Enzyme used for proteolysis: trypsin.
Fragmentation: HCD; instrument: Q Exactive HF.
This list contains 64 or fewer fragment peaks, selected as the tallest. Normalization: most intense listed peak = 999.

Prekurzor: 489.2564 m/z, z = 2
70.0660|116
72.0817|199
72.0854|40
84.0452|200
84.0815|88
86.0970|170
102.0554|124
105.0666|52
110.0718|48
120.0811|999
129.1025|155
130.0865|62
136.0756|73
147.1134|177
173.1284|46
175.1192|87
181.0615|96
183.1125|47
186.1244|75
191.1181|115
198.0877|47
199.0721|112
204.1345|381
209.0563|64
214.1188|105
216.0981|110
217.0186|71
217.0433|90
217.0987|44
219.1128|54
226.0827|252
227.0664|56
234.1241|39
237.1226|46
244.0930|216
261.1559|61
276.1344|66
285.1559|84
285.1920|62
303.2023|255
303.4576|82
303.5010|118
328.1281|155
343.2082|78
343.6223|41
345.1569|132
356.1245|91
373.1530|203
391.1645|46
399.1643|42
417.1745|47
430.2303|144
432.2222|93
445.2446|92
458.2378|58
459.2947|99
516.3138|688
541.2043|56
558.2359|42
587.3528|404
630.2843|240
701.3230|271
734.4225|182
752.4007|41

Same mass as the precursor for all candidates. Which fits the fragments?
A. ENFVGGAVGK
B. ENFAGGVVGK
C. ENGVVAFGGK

B, i.e. ENFAGGVVGK. Tally of matched b and y ions: 7 for A, 9 for B and 5 for C.

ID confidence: 0.99
Assigned peaks: 120.08 Imm-F | 516.31 y6 | 587.35 y7 | 204.13 y2 | 303.20 y3 | 226.08 b2-H2O | 244.09 b2 | 373.15 b3-H2O | 84.05 Imm-E-H2O | 72.08 Imm-V | 734.42 y8 | 147.11 y1 | 129.10 y1-H2O | 102.06 a1 | 191.12 internal-FA-CO | 216.10 a2 | 214.12 internal-GGV | 459.29 y5 | 84.08 Imm-K-NH3 | 285.16 internal-AGGV | 186.12 y2-H2O | 276.13 internal-FAG | 285.19 y3-H2O | 130.09 y1-NH3 | 227.07 b2-NH3 | 219.11 internal-FA | 391.16 b3 | 558.24 b6-H2O